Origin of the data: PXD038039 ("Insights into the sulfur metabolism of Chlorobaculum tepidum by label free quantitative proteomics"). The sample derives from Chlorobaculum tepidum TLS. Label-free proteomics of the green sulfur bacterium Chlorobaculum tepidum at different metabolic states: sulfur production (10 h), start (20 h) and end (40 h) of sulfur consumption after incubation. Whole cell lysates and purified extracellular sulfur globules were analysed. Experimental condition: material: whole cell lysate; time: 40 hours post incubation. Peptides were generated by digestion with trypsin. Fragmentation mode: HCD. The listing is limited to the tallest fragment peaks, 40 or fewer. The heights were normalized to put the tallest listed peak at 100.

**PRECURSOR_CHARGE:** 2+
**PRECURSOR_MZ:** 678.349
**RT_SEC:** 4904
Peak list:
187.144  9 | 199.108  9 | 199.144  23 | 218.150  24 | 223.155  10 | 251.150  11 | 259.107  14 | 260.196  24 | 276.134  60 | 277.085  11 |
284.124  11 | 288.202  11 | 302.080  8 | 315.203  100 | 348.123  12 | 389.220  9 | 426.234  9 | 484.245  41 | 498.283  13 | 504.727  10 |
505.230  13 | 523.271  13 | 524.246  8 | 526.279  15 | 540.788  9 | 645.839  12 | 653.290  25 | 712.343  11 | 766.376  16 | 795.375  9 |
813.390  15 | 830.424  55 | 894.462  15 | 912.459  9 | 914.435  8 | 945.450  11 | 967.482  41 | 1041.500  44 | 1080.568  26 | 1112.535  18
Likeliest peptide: FQLHGETVEPAK (prob. 0.99)
Explained intensity: 66%
Precursor neutral mass: 1354.683 Da
Peptide ends: one end was not made by the enzyme
Order not fixed by the main ion series: F1-Q2, G5-E6, A11-K12
Identified fragments:
315.203	y3
276.134	b2
830.424	y8
1041.500	b9
484.245	y9 2+
967.482	y9
1080.568	y10
218.150	y2
526.279	b4
813.390	b7
259.107	b2-NH3
498.283	a4
251.150	LH internal
712.343	b6
223.155	LH-CO internal
426.234	y4-H2O
540.788	y10 2+
912.459	b8
389.220	b3
795.375	b7-H2O